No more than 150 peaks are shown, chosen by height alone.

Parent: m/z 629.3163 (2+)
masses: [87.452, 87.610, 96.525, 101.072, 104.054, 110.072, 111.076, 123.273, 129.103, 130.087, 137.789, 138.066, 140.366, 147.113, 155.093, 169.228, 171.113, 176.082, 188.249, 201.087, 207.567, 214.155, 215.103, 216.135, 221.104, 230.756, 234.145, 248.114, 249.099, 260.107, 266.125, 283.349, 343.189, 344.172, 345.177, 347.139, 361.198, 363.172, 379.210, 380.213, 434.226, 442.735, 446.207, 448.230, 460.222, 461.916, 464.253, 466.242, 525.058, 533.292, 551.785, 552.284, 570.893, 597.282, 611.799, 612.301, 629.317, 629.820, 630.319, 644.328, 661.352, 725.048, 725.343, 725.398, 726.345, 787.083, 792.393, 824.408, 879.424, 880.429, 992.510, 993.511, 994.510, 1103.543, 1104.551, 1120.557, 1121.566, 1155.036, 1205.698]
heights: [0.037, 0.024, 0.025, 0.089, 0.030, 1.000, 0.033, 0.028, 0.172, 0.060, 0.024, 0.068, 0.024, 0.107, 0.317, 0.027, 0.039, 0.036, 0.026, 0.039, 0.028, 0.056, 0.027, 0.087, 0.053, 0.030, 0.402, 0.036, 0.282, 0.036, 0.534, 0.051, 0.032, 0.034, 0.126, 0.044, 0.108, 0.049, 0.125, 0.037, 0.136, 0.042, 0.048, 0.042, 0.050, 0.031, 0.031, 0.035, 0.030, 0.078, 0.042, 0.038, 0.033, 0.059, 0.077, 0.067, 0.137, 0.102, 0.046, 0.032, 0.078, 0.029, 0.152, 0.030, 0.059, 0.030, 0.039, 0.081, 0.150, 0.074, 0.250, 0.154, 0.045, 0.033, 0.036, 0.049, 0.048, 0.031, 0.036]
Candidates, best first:
1) HQISMQVAESK - high, 99%
PTMs: none; Calculated monoisotopic mass: 1256.6183 Da; Mass error: -0.2 ppm; Cleavages seen: 9 of 10; Measured neutral mass: 1256.618 Da; Stretches of unproven order: H1-Q2
Marked peaks: imm(H) at 110.072 | b(2) at 266.125 | y(2) at 234.145 | b(2)-NH3 at 249.099 | y(9) at 992.510 | y(1)-H2O at 129.103 | y(9) isotope at 993.511 | b(6) at 725.343 | y(8) at 879.424 | p^2 at 629.317 | y(4) at 434.226 | y(3)-H2O at 345.177 | b(3) at 379.210 | b(3)-H2O at 361.198 | y(1) at 147.113 | p^2 isotope at 629.820 | imm(Q) at 101.072 | y(2)-H2O at 216.135 | b(7) at 824.408 | y(5) at 533.292 | y(6) at 661.352 | y(8) isotope at 880.429 | y(1)-NH3 at 130.087 | b(6) isotope at 726.345 | b(5) at 597.282 | internal-QISM at 460.222 | b(6)^2 at 363.172 | internal-SMQV at 446.207 | p^2 2nd isotope at 630.319 | y(9) 2nd isotope at 994.510 | internal-SMQ at 347.139 | b(8)^2 at 448.230 | y(10)-H2O^2 at 551.785 | internal-VA at 171.113 | internal-AE at 201.087 | y(7) at 792.393 | y(10)-H2O^2 isotope at 552.284 | b(3) isotope at 380.213 | y(10)-NH3 isotope at 1104.551 | b(2)-H2O at 248.114 | internal-MQ at 260.107 | b(4) at 466.242 | imm(H) isotope at 111.076 | y(10)-NH3 at 1103.543 | y(6)-NH3 at 644.328 | imm(M) at 104.054

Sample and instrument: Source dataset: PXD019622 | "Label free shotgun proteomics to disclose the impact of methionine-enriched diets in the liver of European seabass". The sample was obtained from Dicentrarchus labrax. Sample details: material: liver; time: 85 days of feeding. The sample was digested using trypsin. Acquired on Q Exactive.